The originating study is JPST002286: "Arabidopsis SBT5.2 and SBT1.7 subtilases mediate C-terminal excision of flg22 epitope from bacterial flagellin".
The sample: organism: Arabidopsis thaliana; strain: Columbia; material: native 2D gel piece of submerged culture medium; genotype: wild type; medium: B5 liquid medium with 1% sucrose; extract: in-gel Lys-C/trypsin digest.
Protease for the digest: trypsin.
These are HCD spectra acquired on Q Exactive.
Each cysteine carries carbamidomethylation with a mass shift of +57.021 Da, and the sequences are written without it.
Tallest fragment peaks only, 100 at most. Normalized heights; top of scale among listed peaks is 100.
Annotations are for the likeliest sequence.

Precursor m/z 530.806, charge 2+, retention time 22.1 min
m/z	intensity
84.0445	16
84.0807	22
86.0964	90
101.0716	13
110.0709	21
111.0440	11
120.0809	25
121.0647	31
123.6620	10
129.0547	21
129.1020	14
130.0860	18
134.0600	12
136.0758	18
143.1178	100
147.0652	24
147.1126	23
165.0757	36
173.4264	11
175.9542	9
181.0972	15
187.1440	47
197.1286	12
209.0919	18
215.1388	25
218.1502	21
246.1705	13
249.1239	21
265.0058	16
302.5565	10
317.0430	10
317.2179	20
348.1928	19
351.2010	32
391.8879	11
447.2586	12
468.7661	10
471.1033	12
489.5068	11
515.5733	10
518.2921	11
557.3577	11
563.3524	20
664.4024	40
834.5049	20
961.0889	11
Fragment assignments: 147.1126 [y1], 218.1502 [y2], 317.2179 [y3], 563.3524 [y5], 664.4024 [y6], 834.5049 [y8], 129.1020 [y1-H2O], 130.0860 [y1-NH3], 209.0919 [b2-H2O], 348.1928 [int(TFV)], 447.2586 [int(TFVV)], 84.0445 [E-H2O immonium], 84.0807 [K-NH3 immonium], 86.0964 [L/I immonium], 120.0809 [F immonium]
Rank 1: EPGITFVVAK
How sure: 99%
Next best: none in contention
Modified residues: none | Intensity explained: 38% | Cleavages seen: 6 of 9 | Order taken from the database: E1-P2, G3-I4, F6-V7